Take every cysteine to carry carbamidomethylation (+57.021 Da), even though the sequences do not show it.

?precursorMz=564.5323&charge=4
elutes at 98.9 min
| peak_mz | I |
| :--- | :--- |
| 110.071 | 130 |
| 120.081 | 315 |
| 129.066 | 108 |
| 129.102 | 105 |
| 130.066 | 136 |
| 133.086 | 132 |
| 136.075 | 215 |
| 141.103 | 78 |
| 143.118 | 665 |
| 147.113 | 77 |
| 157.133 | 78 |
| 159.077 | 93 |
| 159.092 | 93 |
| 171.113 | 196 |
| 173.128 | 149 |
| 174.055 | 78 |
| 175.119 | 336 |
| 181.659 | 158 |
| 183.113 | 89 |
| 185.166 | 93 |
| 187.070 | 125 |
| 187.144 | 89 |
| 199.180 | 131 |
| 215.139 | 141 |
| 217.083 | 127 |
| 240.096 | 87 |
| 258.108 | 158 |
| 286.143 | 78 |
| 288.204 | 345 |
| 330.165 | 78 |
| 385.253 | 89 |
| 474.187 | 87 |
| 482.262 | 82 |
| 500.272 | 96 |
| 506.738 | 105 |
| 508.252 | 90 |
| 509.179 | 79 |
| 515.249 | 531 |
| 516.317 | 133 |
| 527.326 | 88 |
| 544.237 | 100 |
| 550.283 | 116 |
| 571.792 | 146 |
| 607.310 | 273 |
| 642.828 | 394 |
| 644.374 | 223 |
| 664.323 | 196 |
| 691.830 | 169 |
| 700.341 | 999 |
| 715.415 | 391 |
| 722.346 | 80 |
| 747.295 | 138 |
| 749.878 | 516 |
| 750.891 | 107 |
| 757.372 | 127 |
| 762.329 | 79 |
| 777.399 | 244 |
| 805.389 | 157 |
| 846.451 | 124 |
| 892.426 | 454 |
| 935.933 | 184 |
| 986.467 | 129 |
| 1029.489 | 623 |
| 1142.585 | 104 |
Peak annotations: y1+ at 175.119, y4+ at 550.283, y5+ at 664.323, y6+ at 777.399, y7+ at 892.426, y8+ at 1029.489, y8++ at 515.249, y9+ at 1142.585, y9++ at 571.792, y10++ at 607.310, y11++ at 642.828, y12++ at 700.341, y13++ at 749.878, y16++ at 935.933, y17++ at 986.467, b2+ at 171.113, b5+ at 500.272, b7+ at 757.372, y8-NH3++ at 506.738, y12-NH3++ at 691.830, y14-NH3++ at 805.389, b5-H2O+ at 482.262, a2+ at 143.118, int. DA-CO at 159.077, int. DA at 187.070, int. LT-CO at 187.144, int. LT at 215.139, int. TD at 217.083, int. EQ-H2O at 240.096, int. EQ at 258.108, int. VDA at 286.143, int. LTD at 330.165, int. TDEQ at 474.187, H immonium at 110.071, W immonium at 159.092
Likeliest peptide: AVLTDEQVDAALHDLNGW(+3.99)QR [85%]
Modified residues: oxidation to kynurenine on W18
Theoretical neutral mass: 2254.0978 Da
Bond coverage: 15 of 19
From protein: Putative pterin-4-alpha-carbinolamine dehydratase (Rv1159A, P9WI93)
Protein positions: 2-21
Taxon: Mycobacterium tuberculosis
Residues whose order the peaks leave open: A1-V2, E6-Q7, G17-Q19

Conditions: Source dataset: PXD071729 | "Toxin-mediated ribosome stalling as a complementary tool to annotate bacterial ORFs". The biological source of the sample is Mycobacterium tuberculosis H37Rv. The study uses induction of the ribosome-stalling toxin VapC4 in Mycobacterium tuberculosis to find newly synthesized proteins and help annotate open reading frames. A vapC4 expression plasmid was induced (or not) with anhydrotetracycline in a parental strain and a vapBC4 deletion strain, and nascent proteins were labelled and enriched. The proteins had been digested by trypsin. Instrument | Orbitrap Eclipse.